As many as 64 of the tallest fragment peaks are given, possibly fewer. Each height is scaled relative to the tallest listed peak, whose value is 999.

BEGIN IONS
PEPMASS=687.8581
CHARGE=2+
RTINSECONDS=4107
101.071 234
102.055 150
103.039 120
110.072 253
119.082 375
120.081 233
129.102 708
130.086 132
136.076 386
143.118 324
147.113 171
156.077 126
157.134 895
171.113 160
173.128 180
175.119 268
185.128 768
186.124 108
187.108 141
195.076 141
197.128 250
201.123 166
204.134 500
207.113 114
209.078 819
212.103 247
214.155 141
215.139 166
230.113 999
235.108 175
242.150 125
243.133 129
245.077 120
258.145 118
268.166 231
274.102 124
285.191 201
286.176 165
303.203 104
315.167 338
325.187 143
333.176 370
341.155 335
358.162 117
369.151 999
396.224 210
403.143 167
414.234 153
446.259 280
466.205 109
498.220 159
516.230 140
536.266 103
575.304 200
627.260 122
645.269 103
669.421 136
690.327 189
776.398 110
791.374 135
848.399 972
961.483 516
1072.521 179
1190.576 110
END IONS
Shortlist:
  ALTQIGTDELEGK - 0.99
PTMs: none | Chemical formula: C58H99N15O23 | Calculated mass: 1373.7038 Da | Error: -1.6 ppm | Explained intensity: 48% | Bonds covered: 11 of 12 | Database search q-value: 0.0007 | Measured neutral mass: 1373.702 Da | Specificity: one end was not made by the enzyme | Residues the ladder does not order: A1-L2
Ions assigned:
Imm-Q 101.071
Imm-E 102.055
y1-H2O+ 129.102
y1-NH3+ 130.086
y1+ 147.113
a2+ 157.134
b2+ 185.128
y2-H2O+ 186.124
y2-NH3+ 187.108
y2+ 204.134
b3-H2O+ 268.166
int GTD 274.102
b3+ 286.176
y3-H2O+ 315.167
y3+ 333.176
int DEL 358.162
b4-H2O+ 396.224
int GTDE 403.143
b4+ 414.234
y4+ 446.259
y10-H2O++ 536.266
y5+ 575.304
y6+ 690.327
y7+ 791.374
y8+ 848.399
y9+ 961.483
y10-NH3+ 1072.521

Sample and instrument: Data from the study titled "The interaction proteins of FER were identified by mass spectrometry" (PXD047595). The sample comes from Arabidopsis thaliana. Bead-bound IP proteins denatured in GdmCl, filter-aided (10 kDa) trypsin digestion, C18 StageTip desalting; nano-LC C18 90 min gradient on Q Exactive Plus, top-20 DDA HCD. The sample: genotype: FER-GFP transgenic; treatment: FER-GFP pull-down. Digestion of the proteins employed trypsin. MS2 spectra: HCD, acquired on Q Exactive Plus.